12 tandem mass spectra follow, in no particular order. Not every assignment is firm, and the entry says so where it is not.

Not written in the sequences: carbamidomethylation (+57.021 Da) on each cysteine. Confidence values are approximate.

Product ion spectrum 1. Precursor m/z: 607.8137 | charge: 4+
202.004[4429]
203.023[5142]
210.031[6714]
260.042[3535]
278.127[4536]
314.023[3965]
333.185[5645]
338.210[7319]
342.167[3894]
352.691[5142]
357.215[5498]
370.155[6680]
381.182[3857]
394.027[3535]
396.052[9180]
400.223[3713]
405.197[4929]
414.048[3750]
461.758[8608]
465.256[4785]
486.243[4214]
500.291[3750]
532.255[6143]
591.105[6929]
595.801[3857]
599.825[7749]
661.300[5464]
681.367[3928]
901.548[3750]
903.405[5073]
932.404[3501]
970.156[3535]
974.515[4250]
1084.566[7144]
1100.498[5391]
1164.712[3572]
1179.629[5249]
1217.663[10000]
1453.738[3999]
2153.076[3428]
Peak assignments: 532.255 y(4), 661.300 y(5), 2153.076 y(18), 1084.566 b(9), 1100.498 y(9)-H2O, 1179.629 b(10)-H2O
Candidate: FQAQRDPLQILQSEIEM[+15.9949]HTK
Assignment confidence: 0.55

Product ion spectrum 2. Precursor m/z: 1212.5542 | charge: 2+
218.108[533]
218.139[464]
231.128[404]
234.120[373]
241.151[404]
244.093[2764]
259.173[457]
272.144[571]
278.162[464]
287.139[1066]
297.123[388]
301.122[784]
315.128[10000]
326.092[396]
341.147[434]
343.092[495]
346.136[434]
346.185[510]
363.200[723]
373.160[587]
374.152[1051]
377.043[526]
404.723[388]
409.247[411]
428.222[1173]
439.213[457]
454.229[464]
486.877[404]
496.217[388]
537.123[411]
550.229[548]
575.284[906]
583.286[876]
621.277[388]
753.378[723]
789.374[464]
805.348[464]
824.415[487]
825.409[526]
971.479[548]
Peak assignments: 753.378 y(7), 824.415 y(8), 971.479 y(9), 244.093 b(2), 315.128 b(3), 575.284 b(5), 363.200 y(3)-H2O, 297.123 b(3)-H2O, 287.139 a(3), 496.217 internal YNFA
Candidate: NEALFTANDAEYNFAADVSYAK
Assignment confidence: 0.90

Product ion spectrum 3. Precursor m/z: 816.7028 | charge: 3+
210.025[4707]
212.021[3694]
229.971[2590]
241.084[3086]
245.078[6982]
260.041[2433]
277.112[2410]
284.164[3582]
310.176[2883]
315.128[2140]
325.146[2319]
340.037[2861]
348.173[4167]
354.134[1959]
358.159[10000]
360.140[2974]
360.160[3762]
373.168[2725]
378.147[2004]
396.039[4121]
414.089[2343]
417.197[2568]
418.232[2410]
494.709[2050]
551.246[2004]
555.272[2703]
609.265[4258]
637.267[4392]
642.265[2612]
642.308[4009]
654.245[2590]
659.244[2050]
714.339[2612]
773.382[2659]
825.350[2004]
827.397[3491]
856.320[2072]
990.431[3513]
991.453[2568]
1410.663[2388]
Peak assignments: 310.176 y(2), 555.272 y(5), 642.308 y(6), 827.397 y(8), 360.160 b(3), 637.267 b(5), 348.173 y(7)-H2O²⁺, 358.159 internal LDE, 417.197 internal STLD
Candidate: LMDNYYSTLDELYNASSSAYK
Assignment confidence: 0.90

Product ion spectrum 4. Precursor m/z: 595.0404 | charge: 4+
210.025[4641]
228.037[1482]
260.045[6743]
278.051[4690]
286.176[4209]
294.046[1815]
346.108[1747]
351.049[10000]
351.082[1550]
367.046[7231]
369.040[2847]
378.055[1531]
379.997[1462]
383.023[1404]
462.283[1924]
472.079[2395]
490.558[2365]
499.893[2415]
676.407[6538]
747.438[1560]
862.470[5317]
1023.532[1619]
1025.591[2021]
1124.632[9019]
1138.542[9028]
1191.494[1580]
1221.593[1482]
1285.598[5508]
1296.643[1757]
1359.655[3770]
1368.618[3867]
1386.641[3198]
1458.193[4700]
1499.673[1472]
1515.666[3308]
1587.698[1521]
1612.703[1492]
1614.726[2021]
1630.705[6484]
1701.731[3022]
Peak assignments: 462.283 y(4), 676.407 y(6), 747.438 y(7), 862.470 y(8), 1023.532 b(10), 1138.542 b(11), 1285.598 b(12), 1386.641 b(13), 1515.666 b(14), 1630.705 b(15), 1701.731 b(16), 1221.593 y(11)-H2O, 1368.618 b(13)-H2O, 1612.703 b(15)-H2O, 286.176 internal AIT
Candidate: KSAGLENSHVDM[+15.9949]TEDAITALMK
Assignment confidence: 0.90

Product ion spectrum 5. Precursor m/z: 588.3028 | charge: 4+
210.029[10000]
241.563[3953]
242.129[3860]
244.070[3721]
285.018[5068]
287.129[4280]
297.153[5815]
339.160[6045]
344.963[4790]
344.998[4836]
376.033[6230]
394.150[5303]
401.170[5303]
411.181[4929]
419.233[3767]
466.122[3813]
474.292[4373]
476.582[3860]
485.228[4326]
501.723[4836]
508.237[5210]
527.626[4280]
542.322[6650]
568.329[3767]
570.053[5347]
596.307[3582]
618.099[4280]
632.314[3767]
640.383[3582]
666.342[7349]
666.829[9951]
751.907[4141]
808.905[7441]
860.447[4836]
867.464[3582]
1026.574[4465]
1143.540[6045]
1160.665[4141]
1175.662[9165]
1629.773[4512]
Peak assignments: 860.447 y(7), 666.342 y(11)²⁺, 808.905 y(14)²⁺, 542.322 y(9)-H2O²⁺, 339.160 b(3)-H2O
Candidate: QLDTYLDGIDDLKTLEDQVR
Assignment confidence: 0.60

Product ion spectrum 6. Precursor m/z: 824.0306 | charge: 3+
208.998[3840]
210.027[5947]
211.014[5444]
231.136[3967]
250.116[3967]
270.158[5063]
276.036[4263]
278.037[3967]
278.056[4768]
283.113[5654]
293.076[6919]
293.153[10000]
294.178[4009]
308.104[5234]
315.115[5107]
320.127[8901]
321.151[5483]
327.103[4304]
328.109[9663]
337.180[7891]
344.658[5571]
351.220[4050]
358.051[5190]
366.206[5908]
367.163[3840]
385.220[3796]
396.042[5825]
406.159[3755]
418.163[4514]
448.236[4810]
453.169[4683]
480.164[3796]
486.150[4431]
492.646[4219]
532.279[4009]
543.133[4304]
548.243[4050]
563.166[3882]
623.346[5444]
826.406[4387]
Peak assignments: none made
Candidate: no peptide assigned

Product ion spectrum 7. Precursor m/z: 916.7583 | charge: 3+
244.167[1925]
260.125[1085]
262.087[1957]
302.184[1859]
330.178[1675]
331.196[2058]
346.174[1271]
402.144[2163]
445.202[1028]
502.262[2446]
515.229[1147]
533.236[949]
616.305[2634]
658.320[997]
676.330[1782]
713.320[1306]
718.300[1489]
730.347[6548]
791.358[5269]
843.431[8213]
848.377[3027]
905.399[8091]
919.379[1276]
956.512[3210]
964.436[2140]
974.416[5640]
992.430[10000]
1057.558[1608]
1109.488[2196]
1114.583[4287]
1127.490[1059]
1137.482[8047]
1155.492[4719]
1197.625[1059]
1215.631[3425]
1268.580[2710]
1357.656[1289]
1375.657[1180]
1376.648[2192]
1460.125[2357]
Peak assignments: none made
Candidate: none found

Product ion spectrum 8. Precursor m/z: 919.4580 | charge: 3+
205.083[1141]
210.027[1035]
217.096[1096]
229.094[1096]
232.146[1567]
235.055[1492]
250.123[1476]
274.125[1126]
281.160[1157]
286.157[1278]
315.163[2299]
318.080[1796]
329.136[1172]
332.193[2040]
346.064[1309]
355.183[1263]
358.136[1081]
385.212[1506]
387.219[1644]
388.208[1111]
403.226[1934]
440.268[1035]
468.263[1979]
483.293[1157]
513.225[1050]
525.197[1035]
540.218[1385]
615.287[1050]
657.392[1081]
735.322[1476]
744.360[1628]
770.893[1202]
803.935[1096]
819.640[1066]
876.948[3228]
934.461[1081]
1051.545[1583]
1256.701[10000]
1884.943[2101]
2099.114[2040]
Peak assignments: 388.208 y(6)²⁺, 1256.701 y(11), 876.948 y(15)²⁺, 315.163 b(3), 358.136 internal NQD
Candidate: LSNQDTTLMFFSDPALSLEDSIRR
Assignment confidence: 0.60

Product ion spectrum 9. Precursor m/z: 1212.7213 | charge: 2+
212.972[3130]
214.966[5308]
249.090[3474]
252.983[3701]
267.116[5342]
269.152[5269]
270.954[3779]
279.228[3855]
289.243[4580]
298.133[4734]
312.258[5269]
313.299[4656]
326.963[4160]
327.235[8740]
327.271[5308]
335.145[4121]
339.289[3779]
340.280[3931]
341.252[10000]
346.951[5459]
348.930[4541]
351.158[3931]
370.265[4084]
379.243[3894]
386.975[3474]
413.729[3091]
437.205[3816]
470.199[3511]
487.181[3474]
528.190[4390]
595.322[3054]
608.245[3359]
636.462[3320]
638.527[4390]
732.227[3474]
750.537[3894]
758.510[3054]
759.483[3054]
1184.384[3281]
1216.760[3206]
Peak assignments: none made
Candidate: unassigned

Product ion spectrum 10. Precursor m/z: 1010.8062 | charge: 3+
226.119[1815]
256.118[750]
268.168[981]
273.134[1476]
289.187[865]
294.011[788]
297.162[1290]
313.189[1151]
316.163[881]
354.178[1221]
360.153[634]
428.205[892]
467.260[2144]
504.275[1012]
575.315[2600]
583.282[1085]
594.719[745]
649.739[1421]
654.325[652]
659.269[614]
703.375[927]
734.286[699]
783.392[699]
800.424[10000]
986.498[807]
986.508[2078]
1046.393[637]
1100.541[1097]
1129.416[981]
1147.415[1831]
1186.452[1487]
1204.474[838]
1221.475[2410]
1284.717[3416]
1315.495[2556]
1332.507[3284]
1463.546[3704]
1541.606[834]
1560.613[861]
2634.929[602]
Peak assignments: 289.187 y(3), 504.275 y(5), 575.315 y(6), 703.375 y(7), 800.424 y(8), 986.508 y(9), 1100.541 y(10), 313.189 b(3), 1046.393 b(9), 1147.415 b(10), 1204.474 b(11), 1332.507 b(12), 1463.546 b(13), 783.392 y(8)-NH3, 1129.416 b(10)-H2O, 1186.452 b(11)-H2O, 1315.495 b(12)-NH3, 226.119 internal PQ, 583.282 internal PQATNA
Candidate: QAIDDDCNNTGQMLAGLLNWPQATNAAK
Assignment confidence: 0.90

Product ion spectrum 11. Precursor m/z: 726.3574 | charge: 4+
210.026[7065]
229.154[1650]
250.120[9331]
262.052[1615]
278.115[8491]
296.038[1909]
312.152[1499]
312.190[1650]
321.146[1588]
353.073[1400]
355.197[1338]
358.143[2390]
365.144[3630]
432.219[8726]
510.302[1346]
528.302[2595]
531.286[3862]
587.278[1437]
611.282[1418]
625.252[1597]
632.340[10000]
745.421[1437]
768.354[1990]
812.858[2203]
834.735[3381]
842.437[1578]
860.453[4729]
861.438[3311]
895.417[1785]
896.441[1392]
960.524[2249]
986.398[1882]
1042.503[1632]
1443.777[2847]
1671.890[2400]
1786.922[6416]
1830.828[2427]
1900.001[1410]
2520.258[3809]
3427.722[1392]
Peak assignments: 432.219 y(4), 531.286 y(5), 632.340 y(6), 745.421 y(7), 860.453 y(8), 1443.777 y(13), 1671.890 y(15), 1786.922 y(16), 1900.001 y(17), 278.115 b(2), 365.144 b(3), 625.252 b(5), 1830.828 b(15), 842.437 y(8)-H2O, 2520.258 y(22)-H2O, 986.398 b(8)-NH3, 250.120 a(2)
Candidate: NYSPYYNTIDDLKDQIVDLTVGNNK
Assignment confidence: 0.99

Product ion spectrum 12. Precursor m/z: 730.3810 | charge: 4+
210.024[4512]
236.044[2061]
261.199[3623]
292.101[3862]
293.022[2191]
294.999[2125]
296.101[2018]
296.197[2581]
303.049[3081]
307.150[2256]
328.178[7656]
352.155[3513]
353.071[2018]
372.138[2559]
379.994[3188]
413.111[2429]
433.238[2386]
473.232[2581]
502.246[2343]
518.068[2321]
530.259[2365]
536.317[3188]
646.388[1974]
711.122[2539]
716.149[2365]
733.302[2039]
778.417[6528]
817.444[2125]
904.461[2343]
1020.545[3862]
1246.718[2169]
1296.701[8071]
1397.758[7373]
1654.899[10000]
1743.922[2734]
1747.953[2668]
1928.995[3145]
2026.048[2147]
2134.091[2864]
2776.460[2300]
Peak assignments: 1296.701 y(11), 1397.758 y(12), 778.417 y(14)²⁺, 1654.899 y(15), 296.197 b(3)-H2O
Candidate: LLSGDQIYTWSVSATPIGVLQDERNR
Assignment confidence: 0.60

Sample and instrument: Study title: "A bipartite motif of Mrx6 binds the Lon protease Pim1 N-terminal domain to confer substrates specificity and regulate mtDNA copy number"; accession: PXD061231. Species of origin: Saccharomyces cerevisiae. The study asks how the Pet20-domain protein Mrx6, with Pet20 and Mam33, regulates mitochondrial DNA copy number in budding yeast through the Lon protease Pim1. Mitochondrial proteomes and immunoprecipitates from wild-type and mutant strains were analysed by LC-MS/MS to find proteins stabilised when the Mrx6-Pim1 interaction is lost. Isolated mitochondria solubilised in urea/thiourea, reduced, alkylated, trypsin digested (or on-bead digestion after immunoprecipitation), C18 stage-tip desalting; nano-LC C18 90 min gradient on Impact II Q-TOF, data-dependent top-18 MS/MS. Proteins were digested with trypsin. Recorded on impact II. These are deconvoluted peaks, so an ion of higher charge, the precursor included, can appear at its 1+ m/z.